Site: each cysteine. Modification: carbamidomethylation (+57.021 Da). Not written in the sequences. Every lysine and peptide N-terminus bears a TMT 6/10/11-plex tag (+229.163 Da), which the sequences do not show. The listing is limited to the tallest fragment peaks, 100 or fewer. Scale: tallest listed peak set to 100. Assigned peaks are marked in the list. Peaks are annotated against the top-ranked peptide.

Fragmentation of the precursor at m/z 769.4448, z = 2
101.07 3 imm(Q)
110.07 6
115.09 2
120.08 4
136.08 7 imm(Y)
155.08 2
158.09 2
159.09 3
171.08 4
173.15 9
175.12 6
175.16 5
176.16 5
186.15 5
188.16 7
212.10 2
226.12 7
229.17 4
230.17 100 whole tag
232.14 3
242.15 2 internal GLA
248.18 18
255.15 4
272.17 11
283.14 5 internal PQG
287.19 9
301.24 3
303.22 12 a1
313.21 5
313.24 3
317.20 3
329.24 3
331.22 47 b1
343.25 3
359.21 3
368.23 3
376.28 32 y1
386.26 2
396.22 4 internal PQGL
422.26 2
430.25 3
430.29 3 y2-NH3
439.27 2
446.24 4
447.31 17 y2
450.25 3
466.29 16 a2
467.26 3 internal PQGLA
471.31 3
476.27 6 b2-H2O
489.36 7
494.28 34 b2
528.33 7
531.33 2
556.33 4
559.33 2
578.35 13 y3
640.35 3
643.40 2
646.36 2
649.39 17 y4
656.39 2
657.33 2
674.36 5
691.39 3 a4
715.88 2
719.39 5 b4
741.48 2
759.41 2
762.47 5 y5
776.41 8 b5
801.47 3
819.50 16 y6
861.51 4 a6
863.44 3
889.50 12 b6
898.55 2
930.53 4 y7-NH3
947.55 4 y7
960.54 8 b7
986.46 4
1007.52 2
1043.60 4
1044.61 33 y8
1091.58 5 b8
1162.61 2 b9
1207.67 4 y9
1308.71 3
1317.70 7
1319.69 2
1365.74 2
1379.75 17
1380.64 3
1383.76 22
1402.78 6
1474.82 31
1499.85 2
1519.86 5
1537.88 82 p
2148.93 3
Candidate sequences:
1. TYPQGLAMAK	confident
PTMs: only the fixed ones
Intensity explained: 61%
Bond coverage: 9 of 9
Protein match: Ras-related C3 botulinum toxin substrate 1 (RAC1, P63000)
Precursor neutral mass: 1536.875 Da
Specificity: one end was not made by the enzyme
Residues whose order the peaks leave open: none

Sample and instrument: The sample was taken from Homo sapiens. Digest: trypsin. Note that the instrument was Q Exactive HF-X. Peaks come from MaxQuant's processed lists, in which most multiply charged fragments are given as 1+.